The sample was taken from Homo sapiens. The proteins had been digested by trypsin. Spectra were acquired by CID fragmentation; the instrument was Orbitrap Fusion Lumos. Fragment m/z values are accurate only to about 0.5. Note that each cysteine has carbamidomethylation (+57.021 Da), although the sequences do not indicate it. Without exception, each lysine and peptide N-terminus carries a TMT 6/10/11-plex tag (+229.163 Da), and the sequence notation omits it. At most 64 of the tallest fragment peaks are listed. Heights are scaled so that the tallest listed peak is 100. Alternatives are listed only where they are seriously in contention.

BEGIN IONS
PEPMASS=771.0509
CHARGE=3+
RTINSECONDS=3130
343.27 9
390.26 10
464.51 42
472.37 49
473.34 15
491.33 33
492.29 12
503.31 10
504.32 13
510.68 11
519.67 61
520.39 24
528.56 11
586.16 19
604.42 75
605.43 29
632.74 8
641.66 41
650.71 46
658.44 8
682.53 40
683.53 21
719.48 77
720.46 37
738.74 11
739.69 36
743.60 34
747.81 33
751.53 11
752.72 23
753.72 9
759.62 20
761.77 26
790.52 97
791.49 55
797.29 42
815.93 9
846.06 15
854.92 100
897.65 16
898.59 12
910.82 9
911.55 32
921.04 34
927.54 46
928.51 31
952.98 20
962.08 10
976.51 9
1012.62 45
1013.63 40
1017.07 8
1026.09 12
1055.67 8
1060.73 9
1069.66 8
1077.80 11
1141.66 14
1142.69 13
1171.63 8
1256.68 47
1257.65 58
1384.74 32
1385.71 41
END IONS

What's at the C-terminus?
R = arginine.

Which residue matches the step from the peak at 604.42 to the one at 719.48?
The gap equals 115.06 and corresponds to aspartate (D), which has a residue mass of 115.03.

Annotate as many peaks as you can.
390.26 -> y3, 491.33 -> y4, 604.42 -> y5, 719.48 -> y6, 790.52 -> y7, 927.54 -> y8, 464.51 -> y8 2+, 1055.67 -> y9, 528.56 -> y9 2+, 586.16 -> y10 2+, 650.71 -> y11 2+, 343.27 -> b1, 472.37 -> b2, 682.53 -> b4, 897.65 -> b6, 1012.62 -> b7, 1141.66 -> b8, 1256.68 -> b9, 1384.74 -> b10, 761.77 -> b11 2+, 797.29 -> b12 2+, 751.53 -> b5-H2O, 492.29 -> y4 iso1, 605.43 -> y5 iso1, 683.53 -> b4 iso1, 720.46 -> y6 iso1, 791.49 -> y7 iso1, 928.51 -> y8 iso1

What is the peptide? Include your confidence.
* LEPLSQDEDQHADLTQSR (confident, 99%)

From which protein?
Deoxyhypusine synthase (DHPS, P49366), residues 74 to 91.